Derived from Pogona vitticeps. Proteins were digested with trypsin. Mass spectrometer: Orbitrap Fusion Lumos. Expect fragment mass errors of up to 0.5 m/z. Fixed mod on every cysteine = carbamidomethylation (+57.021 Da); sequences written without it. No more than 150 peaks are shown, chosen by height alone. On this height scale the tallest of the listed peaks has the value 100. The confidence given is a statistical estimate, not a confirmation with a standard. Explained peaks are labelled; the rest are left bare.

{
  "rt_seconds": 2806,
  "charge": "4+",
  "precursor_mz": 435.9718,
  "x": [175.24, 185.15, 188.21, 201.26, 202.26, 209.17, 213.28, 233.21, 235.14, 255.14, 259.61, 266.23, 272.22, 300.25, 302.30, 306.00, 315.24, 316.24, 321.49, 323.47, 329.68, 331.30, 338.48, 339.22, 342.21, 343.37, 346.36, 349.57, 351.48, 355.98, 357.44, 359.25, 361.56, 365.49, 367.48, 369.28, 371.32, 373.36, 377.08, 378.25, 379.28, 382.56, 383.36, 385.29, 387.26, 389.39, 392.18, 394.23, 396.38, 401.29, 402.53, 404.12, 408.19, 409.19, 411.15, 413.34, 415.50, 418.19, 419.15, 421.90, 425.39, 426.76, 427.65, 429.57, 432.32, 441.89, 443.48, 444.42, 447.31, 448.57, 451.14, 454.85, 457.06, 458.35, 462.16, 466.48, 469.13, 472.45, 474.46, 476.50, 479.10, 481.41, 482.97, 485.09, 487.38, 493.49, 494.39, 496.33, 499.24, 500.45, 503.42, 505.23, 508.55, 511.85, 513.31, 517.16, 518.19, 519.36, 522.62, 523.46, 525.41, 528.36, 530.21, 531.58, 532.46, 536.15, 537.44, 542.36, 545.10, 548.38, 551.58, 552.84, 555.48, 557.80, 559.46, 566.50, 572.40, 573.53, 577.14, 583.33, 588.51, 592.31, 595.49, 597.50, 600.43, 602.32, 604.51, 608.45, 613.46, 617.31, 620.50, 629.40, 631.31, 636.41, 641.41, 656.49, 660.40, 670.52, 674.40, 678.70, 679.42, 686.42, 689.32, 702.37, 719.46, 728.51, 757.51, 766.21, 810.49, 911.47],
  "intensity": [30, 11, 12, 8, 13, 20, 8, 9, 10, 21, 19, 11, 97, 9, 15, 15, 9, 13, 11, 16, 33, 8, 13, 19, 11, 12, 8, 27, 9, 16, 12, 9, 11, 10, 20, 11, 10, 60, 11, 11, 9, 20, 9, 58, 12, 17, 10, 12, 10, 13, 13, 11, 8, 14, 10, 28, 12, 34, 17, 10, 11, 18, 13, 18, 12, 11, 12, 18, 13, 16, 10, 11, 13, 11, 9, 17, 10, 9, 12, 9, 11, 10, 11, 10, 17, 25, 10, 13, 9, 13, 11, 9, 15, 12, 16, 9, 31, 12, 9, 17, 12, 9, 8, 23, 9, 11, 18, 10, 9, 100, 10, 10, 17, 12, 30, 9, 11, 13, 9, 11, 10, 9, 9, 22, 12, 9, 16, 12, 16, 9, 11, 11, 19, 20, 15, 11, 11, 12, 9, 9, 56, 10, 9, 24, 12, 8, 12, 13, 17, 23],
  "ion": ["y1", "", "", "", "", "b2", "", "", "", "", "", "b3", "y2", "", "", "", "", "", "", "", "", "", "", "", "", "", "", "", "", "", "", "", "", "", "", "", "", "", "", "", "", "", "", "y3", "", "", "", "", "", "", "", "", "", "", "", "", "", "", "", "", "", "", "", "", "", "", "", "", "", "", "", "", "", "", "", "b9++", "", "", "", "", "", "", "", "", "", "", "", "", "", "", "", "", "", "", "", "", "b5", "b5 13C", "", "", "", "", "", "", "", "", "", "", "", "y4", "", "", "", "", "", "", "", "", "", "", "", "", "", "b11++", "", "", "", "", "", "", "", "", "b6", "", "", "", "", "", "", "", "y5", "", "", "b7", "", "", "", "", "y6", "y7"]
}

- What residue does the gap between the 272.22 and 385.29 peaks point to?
  A residue mass of 113.08, that of leucine or isoleucine (L/I), matches the observed gap of 113.07.

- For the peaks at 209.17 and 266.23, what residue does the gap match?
  The residue matching the gap of 57.06 is glycine (G), residue mass 57.02.

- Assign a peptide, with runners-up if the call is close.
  {"AHGHDLAKTMMYIPR": 0.99}